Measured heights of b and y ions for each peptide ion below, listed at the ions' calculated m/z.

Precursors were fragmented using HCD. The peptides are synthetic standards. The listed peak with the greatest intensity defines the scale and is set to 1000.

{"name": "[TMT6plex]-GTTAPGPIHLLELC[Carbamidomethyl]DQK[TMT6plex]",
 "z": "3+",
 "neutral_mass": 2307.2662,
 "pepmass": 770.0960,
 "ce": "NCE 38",
 "msms": [[287.192, 40, "b1"], [376.276, 440, "y1"], [388.239, 60, "b2"], [489.287, 160, "b3"], [504.334, 550, "y2"], [531.301, 1000, "b9 2+"], [560.324, 830, "b4"], [587.843, 370, "b10 2+"], [619.361, 190, "y3"], [644.385, 120, "b11 2+"], [657.377, 50, "b5"], [692.876, 60, "y9 2+"], [708.906, 190, "b12 2+"], [714.398, 680, "b6"], [765.448, 30, "b13 2+"], [779.392, 390, "y4"], [811.451, 60, "b7"], [874.982, 30, "y13 2+"], [892.476, 310, "y5"], [902.977, 30, "b15 2+"], [924.535, 960, "b8"], [967.006, 20, "b16 2+"], [1021.519, 330, "y6"], [1061.594, 40, "b9"], [1134.603, 380, "y7"], [1247.687, 190, "y8"], [1384.746, 90, "y9"]]}

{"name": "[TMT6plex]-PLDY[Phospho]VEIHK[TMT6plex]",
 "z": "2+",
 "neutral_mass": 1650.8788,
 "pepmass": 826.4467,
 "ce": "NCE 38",
 "msms": [[327.223, 30, "b1"], [376.276, 890, "y1"], [440.307, 250, "b2"], [513.335, 890, "y2"], [555.334, 1000, "b3"], [606.797, 30, "y7 2+"], [626.419, 380, "y3"], [638.812, 30, "b8 2+"], [755.461, 220, "y4"], [798.364, 220, "b4"], [854.530, 110, "y5"], [897.432, 160, "b5"], [1026.475, 540, "b6"], [1097.559, 190, "y6"], [1139.559, 310, "b7"], [1212.586, 70, "y7"], [1276.618, 120, "b8"]]}

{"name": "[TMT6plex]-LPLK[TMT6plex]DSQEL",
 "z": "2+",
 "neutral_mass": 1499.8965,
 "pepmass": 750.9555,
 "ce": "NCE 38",
 "msms": [[132.102, 10, "y1"], [343.254, 1000, "b1"], [440.307, 30, "b2"], [455.828, 90, "b4 2+"], [513.342, 600, "b5 2+"], [553.391, 50, "b3"], [556.858, 90, "b6 2+"], [579.832, 80, "y8 2+"], [620.887, 170, "b7 2+"], [685.408, 220, "b8 2+"], [948.520, 80, "y6"], [1025.676, 10, "b5"], [1061.604, 40, "y7"], [1158.657, 650, "y8"]]}

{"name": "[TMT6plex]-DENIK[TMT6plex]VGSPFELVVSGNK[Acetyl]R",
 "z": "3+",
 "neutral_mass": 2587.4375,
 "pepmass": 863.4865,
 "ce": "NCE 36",
 "msms": [[175.119, 320, "y1"], [345.197, 260, "b1"], [474.240, 160, "b2"], [516.289, 120, "y4"], [529.816, 520, "b5 2+"], [579.350, 330, "b6 2+"], [588.283, 350, "b3"], [603.321, 360, "y5"], [607.861, 320, "b7 2+"], [651.377, 510, "b8 2+"], [701.367, 200, "b4"], [702.389, 550, "y6"], [773.438, 260, "b10 2+"], [801.458, 350, "y7"], [837.959, 1000, "b11 2+"], [894.501, 530, "b12 2+"], [914.542, 470, "y8"], [944.035, 210, "b13 2+"], [944.546, 300, "y15 2+"], [1043.584, 150, "y9"], [1058.625, 240, "b5"], [1122.631, 110, "y18 2+"], [1287.706, 400, "y11"], [1301.747, 90, "b8"], [1374.738, 90, "y12"], [1431.759, 230, "y13"], [1530.828, 100, "y14"]]}

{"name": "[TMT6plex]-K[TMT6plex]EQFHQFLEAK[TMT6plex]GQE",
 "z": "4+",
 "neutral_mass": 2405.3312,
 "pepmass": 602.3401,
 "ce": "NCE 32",
 "msms": [[148.060, 40, "y1"], [358.739, 20, "b2 2+"], [376.890, 80, "b5 3+"], [419.577, 1000, "b6 3+"], [422.768, 80, "b3 2+"], [468.599, 470, "b7 3+"], [496.302, 200, "b4 2+"], [506.294, 160, "b8 3+"], [549.308, 160, "b9 3+"], [564.832, 730, "b5 2+"], [572.987, 50, "b10 3+"], [628.861, 300, "b6 2+"], [690.398, 110, "y4"], [692.073, 80, "b11 3+"], [702.395, 120, "b7 2+"], [711.080, 60, "b12 3+"], [753.767, 10, "b13 3+"], [758.937, 40, "b8 2+"], [761.435, 170, "y5"], [823.459, 30, "b9 2+"], [858.977, 10, "b10 2+"], [890.478, 160, "y6"], [991.598, 10, "b4"], [1003.562, 80, "y7"], [1150.631, 30, "y8"]]}

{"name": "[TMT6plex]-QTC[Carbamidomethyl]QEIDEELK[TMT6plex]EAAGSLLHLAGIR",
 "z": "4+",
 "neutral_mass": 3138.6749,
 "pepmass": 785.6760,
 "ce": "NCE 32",
 "msms": [[175.119, 160, "y1"], [333.706, 560, "y6 2+"], [345.224, 160, "y3"], [358.229, 90, "b1"], [390.248, 210, "y7 2+"], [416.262, 470, "y4"], [446.790, 100, "y8 2+"], [459.276, 140, "b2"], [518.817, 150, "y10 2+"], [529.346, 550, "y5"], [554.335, 90, "y11 2+"], [593.367, 60, "y15 3+"], [619.307, 260, "b3"], [636.381, 50, "y16 3+"], [666.405, 1000, "y6"], [679.395, 170, "y17 3+"], [717.737, 80, "y18 3+"], [747.366, 330, "b4"], [755.432, 140, "y19 3+"], [779.489, 500, "y7"], [833.004, 320, "y14 2+"], [871.119, 350, "b19 3+"], [876.408, 830, "b5"], [889.546, 270, "y15 2+"], [892.573, 120, "y8"], [908.814, 130, "b20 3+"], [916.977, 250, "b11 2+"], [932.493, 190, "b21 3+"], [951.500, 70, "b22 3+"], [954.067, 210, "y16 2+"], [979.605, 120, "y9"], [981.498, 250, "b12 2+"], [989.492, 430, "b6"], [1017.017, 220, "b13 2+"], [1018.589, 190, "y17 2+"], [1036.626, 400, "y10"], [1052.535, 190, "b14 2+"], [1076.102, 700, "y18 2+"], [1081.046, 170, "b15 2+"], [1104.519, 230, "b7"], [1107.663, 350, "y11"], [1124.562, 370, "b16 2+"], [1132.644, 220, "y19 2+"], [1178.700, 80, "y12"], [1181.104, 460, "b17 2+"], [1197.166, 90, "y20 2+"], [1237.646, 660, "b18 2+"], [1307.743, 100, "y13"], [1362.604, 120, "b9"]]}

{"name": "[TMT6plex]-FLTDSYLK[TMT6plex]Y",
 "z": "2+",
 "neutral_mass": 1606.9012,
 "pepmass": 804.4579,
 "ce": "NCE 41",
 "msms": [[377.239, 930, "b1"], [490.323, 410, "b2"], [539.339, 490, "y2"], [591.370, 170, "b3"], [652.423, 310, "y3"], [706.397, 1000, "b4"], [713.921, 50, "b8 2+"], [793.429, 520, "b5"], [815.486, 110, "y4"], [902.518, 320, "y5"], [956.493, 380, "b6"], [1017.545, 90, "y6"], [1069.577, 170, "b7"], [1118.593, 130, "y7"], [1231.677, 90, "y8"]]}

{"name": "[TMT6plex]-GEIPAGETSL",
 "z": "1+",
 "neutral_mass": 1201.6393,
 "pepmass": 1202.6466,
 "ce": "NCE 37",
 "msms": [[219.134, 10, "y2"], [287.192, 80, "b1"], [416.234, 1000, "b2"], [529.318, 340, "b3"], [626.371, 60, "b4"], [674.336, 50, "y7"], [697.408, 50, "b5"], [754.430, 40, "b6"], [883.472, 50, "b7"], [984.520, 10, "b8"]]}

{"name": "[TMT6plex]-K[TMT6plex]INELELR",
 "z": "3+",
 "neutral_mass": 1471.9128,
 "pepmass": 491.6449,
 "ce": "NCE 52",
 "msms": [[175.119, 1000, "y1"], [288.203, 710, "y2"], [294.218, 190, "b1 2+"], [350.760, 130, "b2 2+"], [407.781, 530, "b3 2+"], [417.246, 60, "y3"], [472.302, 240, "b4 2+"], [528.845, 30, "b5 2+"], [530.330, 120, "y4"], [587.428, 50, "b1"], [659.372, 30, "y5"], [700.512, 10, "b2"], [773.415, 50, "y6"], [814.555, 10, "b3"], [886.499, 30, "y7"]]}

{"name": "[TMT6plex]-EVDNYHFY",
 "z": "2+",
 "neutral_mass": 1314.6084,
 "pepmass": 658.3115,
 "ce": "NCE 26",
 "msms": [[182.081, 10, "y1"], [329.150, 100, "y2"], [359.213, 10, "b1"], [458.281, 10, "b2"], [466.208, 100, "y3"], [494.240, 1000, "b6 2+"], [567.775, 440, "b7 2+"], [573.308, 110, "b3"], [687.351, 220, "b4"], [743.315, 30, "y5"], [850.414, 960, "b5"], [987.473, 160, "b6"]]}

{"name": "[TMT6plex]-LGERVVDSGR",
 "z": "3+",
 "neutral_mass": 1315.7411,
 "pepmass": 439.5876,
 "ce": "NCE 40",
 "msms": [[175.119, 320, "y1"], [232.140, 60, "y2"], [319.172, 1000, "y3"], [343.213, 190, "b4 2+"], [343.254, 160, "b1"], [392.748, 40, "b5 2+"], [394.722, 60, "y7 2+"], [400.276, 190, "b2"], [434.199, 300, "y4"], [442.282, 50, "b6 2+"], [487.754, 70, "y9 2+"], [499.795, 310, "b7 2+"], [529.318, 270, "b3"], [533.268, 270, "y5"], [571.822, 70, "b9 2+"], [632.336, 190, "y6"]]}

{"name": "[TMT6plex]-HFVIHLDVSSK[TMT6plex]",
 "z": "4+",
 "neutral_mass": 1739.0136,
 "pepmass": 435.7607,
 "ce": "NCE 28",
 "msms": [[184.118, 40, "b1 2+"], [232.158, 80, "y2 2+"], [275.674, 30, "y3 2+"], [288.508, 20, "b5 3+"], [307.187, 30, "b3 2+"], [364.545, 1000, "b7 3+"], [367.229, 120, "b1"], [376.276, 360, "y1"], [397.568, 40, "b8 3+"], [426.578, 50, "b9 3+"], [432.258, 260, "b5 2+"], [463.308, 420, "y2"], [488.800, 50, "b6 2+"], [546.314, 510, "b7 2+"], [550.340, 210, "y3"], [595.848, 70, "b8 2+"], [613.366, 50, "b3"], [639.364, 10, "b9 2+"], [649.408, 30, "y4"], [726.450, 80, "b4"], [764.435, 10, "y5"]]}